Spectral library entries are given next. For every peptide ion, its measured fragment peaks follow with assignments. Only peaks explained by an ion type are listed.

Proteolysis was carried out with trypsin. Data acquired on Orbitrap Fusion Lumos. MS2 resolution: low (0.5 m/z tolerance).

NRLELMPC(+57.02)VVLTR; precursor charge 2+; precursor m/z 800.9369
792.33,100% precursor-H2O++
844.43,72% y7
254.09,46% b2-NH3
757.31,42% b6
175.08,39% y1
271.17,19% b2
513.24,18% b4
496.21,16% b4-NH3
259.12,15% y2-NH3
609.27,14% b5-NH3
740.37,12% b6-NH3
372.27,12% y3-NH3
975.43,11% y8
488.34,10% y4 or y8++
367.22,9% b3-NH3
427.82,9% b7++
389.15,9% y3
729.40,9% y6-H2O or a6
276.10,7% y2
258.09,7% y2-H2O
743.94,6% y12++
485.26,6% a4
587.32,6% y5
158.10,6% y1-NH3
356.21,5% a3
626.29,5% b5
1330.71,3% y11
243.19,3% a2
157.07,3% y1-H2O
104.05,2% M immonium
Certainty: very strong